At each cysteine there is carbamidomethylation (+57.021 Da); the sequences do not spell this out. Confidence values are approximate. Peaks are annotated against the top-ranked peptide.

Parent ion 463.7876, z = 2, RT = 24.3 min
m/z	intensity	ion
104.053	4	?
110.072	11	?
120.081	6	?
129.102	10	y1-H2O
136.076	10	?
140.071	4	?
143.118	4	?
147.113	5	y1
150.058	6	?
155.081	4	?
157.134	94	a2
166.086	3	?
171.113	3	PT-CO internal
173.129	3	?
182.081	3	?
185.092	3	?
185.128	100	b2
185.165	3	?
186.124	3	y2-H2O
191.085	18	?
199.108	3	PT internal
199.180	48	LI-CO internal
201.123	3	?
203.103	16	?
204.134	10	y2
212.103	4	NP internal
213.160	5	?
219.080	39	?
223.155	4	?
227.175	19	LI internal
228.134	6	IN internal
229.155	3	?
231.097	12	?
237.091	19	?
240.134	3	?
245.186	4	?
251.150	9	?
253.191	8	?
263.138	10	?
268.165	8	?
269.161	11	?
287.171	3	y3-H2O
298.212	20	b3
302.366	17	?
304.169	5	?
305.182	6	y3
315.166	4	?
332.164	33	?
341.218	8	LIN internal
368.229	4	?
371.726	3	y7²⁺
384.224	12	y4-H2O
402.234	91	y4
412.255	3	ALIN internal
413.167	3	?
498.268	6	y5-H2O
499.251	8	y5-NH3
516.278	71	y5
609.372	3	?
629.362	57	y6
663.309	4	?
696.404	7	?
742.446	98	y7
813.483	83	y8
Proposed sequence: IALINPTGK
Confidence: secure
Other contenders: none close
PTMs: none; Formula: C42H75N11O12; Calculated monoisotopic mass: 925.5597 Da; Cleavages seen: 8 of 8; Neutral mass: 925.561 Da

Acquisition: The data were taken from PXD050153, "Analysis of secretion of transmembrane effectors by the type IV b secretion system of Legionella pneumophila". The sample originates from Legionella pneumophila. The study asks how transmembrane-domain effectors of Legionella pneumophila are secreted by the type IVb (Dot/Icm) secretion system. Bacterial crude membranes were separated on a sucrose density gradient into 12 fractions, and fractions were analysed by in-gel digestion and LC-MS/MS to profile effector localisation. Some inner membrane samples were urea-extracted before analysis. The proteins underwent trypsin digestion. The peptide ions were fragmented by HCD; the mass spectrometer was Q Exactive.